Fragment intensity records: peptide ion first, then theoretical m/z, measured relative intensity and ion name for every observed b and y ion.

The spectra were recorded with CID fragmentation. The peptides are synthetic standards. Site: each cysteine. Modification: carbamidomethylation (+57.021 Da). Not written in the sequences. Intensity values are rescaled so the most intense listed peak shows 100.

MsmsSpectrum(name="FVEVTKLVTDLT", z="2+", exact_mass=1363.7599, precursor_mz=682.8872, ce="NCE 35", mz=np.array([233.150, 247.144, 348.177, 376.187, 409.245, 445.763, 449.224, 458.779, 475.255, 495.298, 509.303, 548.293, 559.819, 566.816, 576.303, 609.353, 623.358, 661.377, 704.398, 789.472, 817.482, 890.519, 916.550, 989.588, 1017.598, 1118.630, 1132.625, 1245.709]), int=np.array([6, 8, 5, 11, 1, 26, 30, 4, 14, 1, 2, 22, 7, 46, 20, 60, 100, 47, 11, 12, 23, 23, 100, 11, 19, 21, 33, 12]), label=["y2", "b2", "y3", "b3", "b7(2+)", "y8(2+)", "y4", "b8(2+)", "b4", "y9(2+)", "b9(2+)", "y5", "y10(2+)", "b10(2+)", "b5", "y11(2+)", "b11(2+)", "y6", "b6", "y7", "b7", "y8", "b8", "y9", "b9", "y10", "b10", "b11"])

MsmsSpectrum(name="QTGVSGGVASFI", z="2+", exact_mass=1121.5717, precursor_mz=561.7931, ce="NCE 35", mz=np.array([230.114, 279.170, 287.135, 366.202, 386.203, 437.239, 473.235, 530.257, 536.308, 587.278, 593.329, 650.351, 686.347, 737.383, 757.384, 836.451, 844.416, 893.473, 991.484]), int=np.array([10, 71, 5, 52, 52, 100, 43, 48, 48, 29, 5, 33, 100, 76, 86, 5, 90, 19, 100]), label=["b2", "y2", "b3", "y3", "b4", "y4", "b5", "b6", "y5", "b7", "y6", "y7", "b8", "y8", "b9", "y9", "b10", "y10", "b11"])

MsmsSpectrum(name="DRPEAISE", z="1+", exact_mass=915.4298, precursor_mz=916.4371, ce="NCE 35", mz=np.array([272.135, 369.188, 498.231, 569.268, 645.309, 682.352, 769.384, 801.410]), int=np.array([3, 2, 9, 3, 5, 4, 6, 100]), label=["b2", "b3", "b4", "b5", "y6", "b6", "b7", "y7"])

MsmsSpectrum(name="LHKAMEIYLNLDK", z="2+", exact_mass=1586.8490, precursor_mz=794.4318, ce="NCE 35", mz=np.array([251.150, 262.140, 375.224, 379.245, 383.211, 450.282, 489.267, 504.274, 550.302, 569.794, 581.323, 602.351, 607.324, 663.866, 669.360, 710.365, 721.379, 737.890, 765.414, 823.449, 878.498, 986.513, 1007.541, 1099.597, 1138.581, 1209.618, 1213.640, 1326.724, 1337.713, 1441.751]), int=np.array([36, 5, 6, 10, 2, 20, 14, 6, 6, 1, 17, 13, 4, 6, 49, 19, 28, 49, 40, 27, 25, 20, 29, 18, 49, 100, 8, 8, 78, 7]), label=["b2", "y2", "y3", "b3", "y6(2+)", "b4", "y4", "y8(2+)", "b9(2+)", "y9(2+)", "b5", "y5", "b10(2+)", "b11(2+)", "y11(2+)", "b6", "b12(2+)", "y12(2+)", "y6", "b7", "y7", "b8", "y8", "b9", "y9", "y10", "b10", "b11", "y11", "b12"])

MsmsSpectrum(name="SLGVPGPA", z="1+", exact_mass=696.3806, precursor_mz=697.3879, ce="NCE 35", mz=np.array([244.129, 341.182, 440.250, 454.266, 497.272, 511.287]), int=np.array([4, 100, 1, 1, 2, 4]), label=["y3", "y4", "y5", "b5", "y6", "b6"])

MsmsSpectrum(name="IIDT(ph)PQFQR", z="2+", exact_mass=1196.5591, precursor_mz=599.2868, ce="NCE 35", mz=np.array([175.119, 227.175, 289.656, 303.178, 338.182, 342.202, 428.689, 450.246, 486.203, 523.216, 542.745, 578.305, 675.357, 748.328, 856.371, 895.396, 971.398, 1023.455, 1084.482]), int=np.array([4, 25, 3, 14, 3, 15, 6, 20, 28, 17, 36, 13, 69, 13, 13, 3, 100, 6, 2]), label=["y1", "b2", "y4(2+)", "y2", "y5(2+)", "b3", "y6(2+)", "y3", "y7(2+)", "b4", "y8(2+)", "y4", "y5", "b6", "y6", "b7", "y7", "b8", "y8"])